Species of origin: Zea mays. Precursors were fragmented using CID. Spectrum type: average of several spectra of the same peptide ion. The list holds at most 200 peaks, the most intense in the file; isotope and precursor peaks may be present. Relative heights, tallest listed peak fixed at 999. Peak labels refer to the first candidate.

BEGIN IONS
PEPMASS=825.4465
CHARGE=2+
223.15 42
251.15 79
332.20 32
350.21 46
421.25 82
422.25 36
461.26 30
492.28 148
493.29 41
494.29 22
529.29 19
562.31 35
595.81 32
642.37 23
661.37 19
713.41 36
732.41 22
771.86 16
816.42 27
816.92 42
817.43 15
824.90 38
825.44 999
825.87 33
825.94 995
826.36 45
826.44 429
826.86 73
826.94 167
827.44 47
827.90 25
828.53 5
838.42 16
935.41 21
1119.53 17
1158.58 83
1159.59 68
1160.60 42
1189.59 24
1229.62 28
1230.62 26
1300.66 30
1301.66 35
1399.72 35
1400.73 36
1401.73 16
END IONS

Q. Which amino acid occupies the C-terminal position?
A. K, lysine.

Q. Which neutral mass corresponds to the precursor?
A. (m/z − 1.00728) × 2 = 1648.878 Da.

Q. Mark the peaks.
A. 461.26 = y4, 562.31 = y5, 661.37 = y6, 732.41 = y7, 1158.58 = y11, 1229.62 = y12, 1300.66 = y13, 1399.72 = y14, 251.15 = b2, 350.21 = b3, 421.25 = b4, 492.28 = b5, 1189.59 = b12, 332.20 = b3-H2O, 642.37 = b7-H2O, 223.15 = a2, 816.42 = precursor-H2O^2, 816.92 = precursor-NH3^2, 825.44 = precursor^2, 422.25 = b4 isotope, 493.29 = b5 isotope, 494.29 = b5 2nd isotope, 817.43 = precursor-NH3^2 isotope, 825.94 = precursor^2 isotope, 826.44 = precursor^2 2nd isotope, 826.94 = precursor^2 3rd isotope, 1159.59 = y11 isotope, 1160.60 = y11 2nd isotope, 1230.62 = y12 isotope, 1301.66 = y13 isotope, 1400.73 = y14 isotope, 1401.73 = y14 2nd isotope

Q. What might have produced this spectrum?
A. HIVAAPAEEAVTSLNK
Confidence in the match: 99%
Other possibilities: -